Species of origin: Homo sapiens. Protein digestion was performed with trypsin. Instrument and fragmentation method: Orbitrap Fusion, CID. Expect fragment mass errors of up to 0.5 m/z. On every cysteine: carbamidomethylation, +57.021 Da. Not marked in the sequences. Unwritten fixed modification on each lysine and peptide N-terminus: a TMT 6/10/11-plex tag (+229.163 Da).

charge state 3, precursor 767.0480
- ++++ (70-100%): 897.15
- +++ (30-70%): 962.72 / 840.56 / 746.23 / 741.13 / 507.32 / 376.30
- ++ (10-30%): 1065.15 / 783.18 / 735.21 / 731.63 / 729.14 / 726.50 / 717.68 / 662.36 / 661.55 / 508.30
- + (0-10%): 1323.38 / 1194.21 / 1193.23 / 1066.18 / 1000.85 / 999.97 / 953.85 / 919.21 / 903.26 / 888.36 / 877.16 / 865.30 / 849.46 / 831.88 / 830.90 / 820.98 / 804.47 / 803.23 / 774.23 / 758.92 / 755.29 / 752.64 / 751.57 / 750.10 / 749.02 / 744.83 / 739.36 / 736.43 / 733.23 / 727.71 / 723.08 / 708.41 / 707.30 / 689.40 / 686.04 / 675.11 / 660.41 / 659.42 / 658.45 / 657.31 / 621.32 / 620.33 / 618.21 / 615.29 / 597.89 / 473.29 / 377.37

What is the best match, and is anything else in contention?
DQSDQDFQEELDLMK [very strong, 99%]

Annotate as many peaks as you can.
376.30: y1, 377.37: y1 M+1, 473.29: b2, 507.32: y2, 508.30: y2 M+1, 620.33: y3, 657.31: b4-H2O, 661.55: b9(2+), 675.11: b4, 726.50: b10(2+), 735.21: y4, 749.02: y10(2+), 783.18: b11(2+), 803.23: b5, 840.56: b12(2+), 897.15: b13(2+), 962.72: b14(2+), 1065.15: b7, 1066.18: b7 M+1

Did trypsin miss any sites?
Count: 0.

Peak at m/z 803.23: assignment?
Peak at m/z 803.23, assigned b5: the first 5 residues (DQSDQ), charge 1+.

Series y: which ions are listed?
y1, y2, y3, y4 and y10.

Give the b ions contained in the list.
b2, b4, b5, b7, b9, b10, b11, b12, b13 and b14.